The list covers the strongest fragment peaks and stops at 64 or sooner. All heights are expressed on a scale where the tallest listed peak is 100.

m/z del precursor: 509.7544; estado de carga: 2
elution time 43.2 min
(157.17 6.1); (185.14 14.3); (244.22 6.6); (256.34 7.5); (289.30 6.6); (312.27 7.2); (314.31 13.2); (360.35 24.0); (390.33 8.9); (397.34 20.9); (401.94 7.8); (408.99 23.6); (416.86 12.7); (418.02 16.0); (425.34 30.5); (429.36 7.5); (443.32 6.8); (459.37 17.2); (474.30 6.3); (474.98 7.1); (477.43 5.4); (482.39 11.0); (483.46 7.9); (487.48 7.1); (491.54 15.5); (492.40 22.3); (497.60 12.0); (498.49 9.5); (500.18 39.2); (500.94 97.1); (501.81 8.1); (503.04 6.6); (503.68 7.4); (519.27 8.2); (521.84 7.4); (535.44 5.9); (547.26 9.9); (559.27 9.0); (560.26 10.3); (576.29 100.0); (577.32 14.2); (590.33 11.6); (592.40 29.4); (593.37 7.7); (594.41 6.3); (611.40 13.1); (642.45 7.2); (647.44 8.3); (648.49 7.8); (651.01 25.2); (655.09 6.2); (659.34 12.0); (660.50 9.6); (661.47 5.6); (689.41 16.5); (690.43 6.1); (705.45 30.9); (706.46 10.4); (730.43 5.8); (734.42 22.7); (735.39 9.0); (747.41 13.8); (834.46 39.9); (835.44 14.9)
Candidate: LAEDMVANR, 99%
Formula: C41H71N13O15S
Cleavages seen: 6 of 8
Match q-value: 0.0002
Measured neutral mass: 1017.494 Da
Peak assignments:
| m/z | ion |
|---|---|
| 185.14 | b2 |
| 289.30 | y2 |
| 314.31 | b3 |
| 360.35 | y3 |
| 418.02 | y7^2+ |
| 429.36 | b4 |
| 459.37 | y4 |
| 500.94 | precursor-H2O^2+ |
| 560.26 | b5 |
| 590.33 | y5 |
| 659.34 | b6 |
| 705.45 | y6 |
| 706.46 | y6 isotope |
| 730.43 | b7 |
| 834.46 | y7 |
| 835.44 | y7 isotope |

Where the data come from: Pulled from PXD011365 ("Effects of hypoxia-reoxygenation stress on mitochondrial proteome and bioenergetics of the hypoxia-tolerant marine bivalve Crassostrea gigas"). The sample is from Magallana gigas. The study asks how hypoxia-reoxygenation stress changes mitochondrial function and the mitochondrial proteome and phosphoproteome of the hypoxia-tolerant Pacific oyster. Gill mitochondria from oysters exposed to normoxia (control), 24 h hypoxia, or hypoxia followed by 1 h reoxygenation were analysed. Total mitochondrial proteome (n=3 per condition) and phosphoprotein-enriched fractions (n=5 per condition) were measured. Conditions of this sample: material: gill mitochondria; extract: phosphoprotein-enriched mitochondrial proteins. Protease used: trypsin. The experiment used CID for fragmentation. Fragments were measured at unit resolution, so match them within 0.5 m/z.